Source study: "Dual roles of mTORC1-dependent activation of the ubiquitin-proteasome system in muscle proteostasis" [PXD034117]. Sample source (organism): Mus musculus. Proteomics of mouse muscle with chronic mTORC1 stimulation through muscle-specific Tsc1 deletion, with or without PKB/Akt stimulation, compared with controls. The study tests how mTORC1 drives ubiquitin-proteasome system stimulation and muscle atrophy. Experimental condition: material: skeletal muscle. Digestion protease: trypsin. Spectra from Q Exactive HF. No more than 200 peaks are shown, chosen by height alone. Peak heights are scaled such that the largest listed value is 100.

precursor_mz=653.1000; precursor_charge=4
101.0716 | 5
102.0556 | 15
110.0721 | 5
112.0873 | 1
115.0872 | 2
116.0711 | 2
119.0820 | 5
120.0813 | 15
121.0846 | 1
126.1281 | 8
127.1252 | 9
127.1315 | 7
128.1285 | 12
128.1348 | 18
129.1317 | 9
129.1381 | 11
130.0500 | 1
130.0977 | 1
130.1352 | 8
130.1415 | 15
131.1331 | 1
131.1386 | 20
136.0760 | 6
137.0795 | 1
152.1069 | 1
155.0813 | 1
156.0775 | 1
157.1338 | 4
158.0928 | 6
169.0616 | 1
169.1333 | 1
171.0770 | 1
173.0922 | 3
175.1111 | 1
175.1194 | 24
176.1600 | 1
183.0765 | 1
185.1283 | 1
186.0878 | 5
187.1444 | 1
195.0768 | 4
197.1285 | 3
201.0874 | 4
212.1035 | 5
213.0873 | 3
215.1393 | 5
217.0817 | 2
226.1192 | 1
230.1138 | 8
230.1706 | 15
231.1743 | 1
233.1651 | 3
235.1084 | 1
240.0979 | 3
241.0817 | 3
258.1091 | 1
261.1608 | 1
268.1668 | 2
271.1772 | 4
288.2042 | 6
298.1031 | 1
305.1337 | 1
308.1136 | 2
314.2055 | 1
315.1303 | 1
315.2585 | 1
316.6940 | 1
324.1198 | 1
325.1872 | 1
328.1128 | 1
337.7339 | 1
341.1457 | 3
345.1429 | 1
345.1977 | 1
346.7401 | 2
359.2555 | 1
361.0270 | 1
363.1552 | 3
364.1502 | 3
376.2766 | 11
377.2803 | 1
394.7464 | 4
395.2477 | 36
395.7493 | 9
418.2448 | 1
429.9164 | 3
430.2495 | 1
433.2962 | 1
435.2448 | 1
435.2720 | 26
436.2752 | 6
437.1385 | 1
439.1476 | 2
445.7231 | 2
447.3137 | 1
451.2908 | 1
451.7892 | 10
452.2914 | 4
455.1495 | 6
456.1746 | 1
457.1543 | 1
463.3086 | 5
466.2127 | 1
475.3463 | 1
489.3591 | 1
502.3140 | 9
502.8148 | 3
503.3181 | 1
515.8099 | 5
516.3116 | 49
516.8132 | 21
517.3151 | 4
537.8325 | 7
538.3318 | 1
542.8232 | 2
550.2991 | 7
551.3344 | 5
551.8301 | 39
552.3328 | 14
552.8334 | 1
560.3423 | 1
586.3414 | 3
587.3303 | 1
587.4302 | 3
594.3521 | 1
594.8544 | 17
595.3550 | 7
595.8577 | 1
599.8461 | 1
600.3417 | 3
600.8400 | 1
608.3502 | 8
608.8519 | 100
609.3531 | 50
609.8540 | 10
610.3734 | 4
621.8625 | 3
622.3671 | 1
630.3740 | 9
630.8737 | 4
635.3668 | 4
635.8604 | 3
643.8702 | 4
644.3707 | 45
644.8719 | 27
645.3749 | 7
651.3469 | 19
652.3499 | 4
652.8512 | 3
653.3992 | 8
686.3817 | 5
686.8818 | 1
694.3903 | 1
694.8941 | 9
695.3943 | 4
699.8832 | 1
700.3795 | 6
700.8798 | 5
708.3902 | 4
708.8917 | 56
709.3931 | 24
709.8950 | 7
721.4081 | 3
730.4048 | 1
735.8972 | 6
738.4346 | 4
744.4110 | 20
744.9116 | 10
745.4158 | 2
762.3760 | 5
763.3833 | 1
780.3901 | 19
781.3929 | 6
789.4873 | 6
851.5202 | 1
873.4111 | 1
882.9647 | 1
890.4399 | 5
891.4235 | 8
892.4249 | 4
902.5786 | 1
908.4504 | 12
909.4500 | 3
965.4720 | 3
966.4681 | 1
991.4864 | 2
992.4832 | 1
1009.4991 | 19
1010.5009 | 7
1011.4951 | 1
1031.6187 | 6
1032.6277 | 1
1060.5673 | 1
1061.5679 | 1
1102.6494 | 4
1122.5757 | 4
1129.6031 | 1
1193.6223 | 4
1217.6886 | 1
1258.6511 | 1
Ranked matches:
1. [TMT6plex]-K[TMT6plex]SDLEANAEALTQETDFLR | fairly high
Elemental formula: C107[13C]8H187N27[15N]2O39
Calculated mass: 2608.3750 Da
Precursor error: -1.6 ppm
Intensity explained: 80%
Backbone bonds with an ion: 18 of 18
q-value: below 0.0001
Neutral mass: 2608.371 Da
Interpreted peaks: b7^2 608.8519; b9^2 708.8917; b7^2+i 609.3531; b5^2 516.3116; b8^2 644.3707; b6^2 551.8301; b3^2 395.2477; b8^2+i 644.8719; y3 435.2720; y1 175.1194; b9^2+i 709.3931; b5^2+i 516.8132; reporter 131.1386; b10^2 744.4110; y6 780.3901; y5 651.3469; y8 1009.4991; reporter 128.1348; reporter 130.1415; intact tag 230.1706; E immonium 102.0556; F immonium 120.0813; b6^2+i 552.3328; y7 908.4504; reporter 128.1285; reporter 129.1381; b7^2+2i 609.8540; b10^2+i 744.9116; b4^2 451.7892; reporter 127.1252; reporter 129.1317; b3^2+i 395.7493; y7-NH3 891.4235; reporter 130.1352; reporter 126.1281; int TQ 230.1138; b9^2+2i 709.8950; y8+i 1010.5009; reporter 127.1315; b8^2+2i 645.3749; y4 550.2991; y3+i 436.2752; y6+i 781.3929; b9-NH3^2 700.3795; y1-NH3 158.0928; y2 288.2042; b10-NH3^2 735.8972; b3 789.4873; b5 1031.6187; y6-H2O 762.3760; Q immonium 101.0716; y7-H2O 890.4399; int TQ-H2O 212.1035; b9-NH3^2+i 700.8798; int LT 215.1393; int AN 186.0878; y5+i 652.3499; int EA 201.0874; b6 1102.6494; int AL-CO 157.1338; y7-NH3+i 892.4249; b5^2+2i 517.3151; b8-H2O^2 635.3668; b4^2+i 452.2914; y2-NH3 271.1772; y9 1122.5757; y10 1193.6223; b8-NH3^2 635.8604; y7+i 909.4500; int FL-CO 233.1651; b7-NH3^2 600.3417; int QE-H2O 240.0979; int TDF 364.1502; int EA-CO 173.0922; int LT-H2O 197.1285; b1 587.4302; b10^2+2i 745.4158; int TD 217.0817; y8-H2O 991.4864; b6-H2O^2 542.8232; y7-H2O^2 445.7231; intact tag+i 231.1743; y6-H2O+i 763.3833; int FL 261.1608; int QE 258.1091; b9-H2O^2 699.8832; b6^2+2i 552.8334; int EA-H2O 183.0765; int LT-CO 187.1444; int AL 185.1283; R-NH3 immonium 112.0873; int EAN 315.1303; reporter 131.1331; y3-NH3 418.2448; y8-H2O+i 992.4832; b4 902.5786; b7-H2O^2 599.8461; b7-NH3^2+i 600.8400; b2^2 337.7339; F immonium+i 121.0846; b5+i 1032.6277